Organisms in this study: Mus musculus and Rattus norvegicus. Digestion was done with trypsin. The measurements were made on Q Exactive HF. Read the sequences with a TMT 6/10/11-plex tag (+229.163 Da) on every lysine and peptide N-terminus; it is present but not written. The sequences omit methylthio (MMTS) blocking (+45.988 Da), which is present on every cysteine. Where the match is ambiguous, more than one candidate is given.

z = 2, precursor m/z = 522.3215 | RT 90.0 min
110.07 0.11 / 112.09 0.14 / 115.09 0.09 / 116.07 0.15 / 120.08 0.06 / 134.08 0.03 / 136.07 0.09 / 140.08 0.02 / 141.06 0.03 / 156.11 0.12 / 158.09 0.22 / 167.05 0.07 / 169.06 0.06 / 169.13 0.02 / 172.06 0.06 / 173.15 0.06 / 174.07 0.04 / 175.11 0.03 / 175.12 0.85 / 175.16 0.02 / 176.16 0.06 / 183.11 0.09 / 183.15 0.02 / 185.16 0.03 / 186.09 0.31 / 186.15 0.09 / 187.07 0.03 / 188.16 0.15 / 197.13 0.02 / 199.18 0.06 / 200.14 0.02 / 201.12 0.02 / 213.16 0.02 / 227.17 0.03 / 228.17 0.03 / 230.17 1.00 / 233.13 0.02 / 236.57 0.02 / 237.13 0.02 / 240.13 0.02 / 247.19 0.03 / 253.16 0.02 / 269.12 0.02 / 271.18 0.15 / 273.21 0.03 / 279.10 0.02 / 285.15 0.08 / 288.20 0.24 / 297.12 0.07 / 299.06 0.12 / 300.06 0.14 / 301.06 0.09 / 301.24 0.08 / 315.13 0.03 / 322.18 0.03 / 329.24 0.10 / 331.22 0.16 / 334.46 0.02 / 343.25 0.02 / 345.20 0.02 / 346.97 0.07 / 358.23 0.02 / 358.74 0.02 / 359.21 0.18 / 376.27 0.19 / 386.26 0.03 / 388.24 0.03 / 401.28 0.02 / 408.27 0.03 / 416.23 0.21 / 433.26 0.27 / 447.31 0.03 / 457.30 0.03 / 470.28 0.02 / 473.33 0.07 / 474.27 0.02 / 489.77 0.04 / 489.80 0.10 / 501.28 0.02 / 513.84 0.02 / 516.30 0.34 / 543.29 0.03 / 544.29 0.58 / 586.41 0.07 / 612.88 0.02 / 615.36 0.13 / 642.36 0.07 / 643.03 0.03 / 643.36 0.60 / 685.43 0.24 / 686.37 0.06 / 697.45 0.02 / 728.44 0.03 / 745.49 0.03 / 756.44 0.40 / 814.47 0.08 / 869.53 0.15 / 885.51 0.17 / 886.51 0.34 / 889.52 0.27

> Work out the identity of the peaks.
112.09 (Imm-R-NH3) | 158.09 (y1-NH3) | 175.12 (y1) | 185.16 (int. VL-CO) | 186.09 (int. GQ) | 199.18 (int. LL-CO) | 213.16 (int. VL) | 227.17 (int. LL) | 230.17 (whole tag) | 271.18 (y2-NH3) | 285.15 (int. GQV) | 288.20 (y2) | 331.22 (a1) | 359.21 (b1) | 388.24 (a2) | 401.28 (y3) | 416.23 (b2) | 516.30 (a3) | 544.29 (b3) | 615.36 (a4) | 643.36 (b4) | 685.43 (y6) | 728.44 (a5) | 756.44 (b5) | 869.53 (b6)

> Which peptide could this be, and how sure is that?
  EGQVLLR [good, 95%]

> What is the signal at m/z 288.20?
m/z 288.20 is labelled y2, which refers to the last 2 residues (LR), charge 1+.